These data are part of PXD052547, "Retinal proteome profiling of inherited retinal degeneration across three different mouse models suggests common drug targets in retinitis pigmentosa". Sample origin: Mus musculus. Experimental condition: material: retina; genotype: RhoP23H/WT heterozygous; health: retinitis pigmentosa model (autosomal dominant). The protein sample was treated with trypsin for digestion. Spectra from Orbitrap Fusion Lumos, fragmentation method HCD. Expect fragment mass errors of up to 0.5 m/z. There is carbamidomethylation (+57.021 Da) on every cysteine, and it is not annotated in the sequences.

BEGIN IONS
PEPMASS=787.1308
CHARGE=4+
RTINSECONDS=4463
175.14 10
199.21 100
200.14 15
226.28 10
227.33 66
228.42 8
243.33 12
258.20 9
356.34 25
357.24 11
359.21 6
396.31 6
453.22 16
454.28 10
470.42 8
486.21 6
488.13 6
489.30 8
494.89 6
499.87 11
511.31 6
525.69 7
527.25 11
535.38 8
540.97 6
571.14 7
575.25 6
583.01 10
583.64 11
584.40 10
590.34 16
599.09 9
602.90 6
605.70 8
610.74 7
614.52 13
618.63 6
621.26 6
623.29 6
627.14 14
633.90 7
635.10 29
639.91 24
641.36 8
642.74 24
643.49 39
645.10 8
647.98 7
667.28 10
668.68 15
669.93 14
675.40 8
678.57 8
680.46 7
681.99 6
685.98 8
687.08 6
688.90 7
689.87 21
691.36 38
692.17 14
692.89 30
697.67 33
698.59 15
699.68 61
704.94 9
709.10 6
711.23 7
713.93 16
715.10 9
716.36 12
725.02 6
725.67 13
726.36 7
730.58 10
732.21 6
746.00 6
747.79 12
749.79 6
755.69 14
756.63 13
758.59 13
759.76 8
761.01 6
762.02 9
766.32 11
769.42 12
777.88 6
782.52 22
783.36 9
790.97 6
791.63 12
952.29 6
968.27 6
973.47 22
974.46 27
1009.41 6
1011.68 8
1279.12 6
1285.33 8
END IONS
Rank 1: LLEMNLMHAPQVADAILGNQM(+15.99)FTHYDR picked at isotope +1
Posterior probability: 50%
Next best: LLEMNLMHAPQVADAILGN(+0.98)QM(+15.99)FTHYDR (20%); LLEMNLMHAPQVADAILGNQ(+0.98)M(+15.99)FTHYDR (15%)
Observed mass: 3144.494 Da (M+1 peak)
Peaks accounted for for the first candidate: y1 at 175.14; y3 at 453.22; y4 at 590.34; y5 at 691.36; y9++ at 614.52; y11++ at 699.68; y13++ at 791.63; b3 at 356.34; b9++ at 527.25; b11++ at 639.91; b13++ at 725.02; a2 at 199.21; b2 or y3++ at 227.33; y5 isotope at 692.17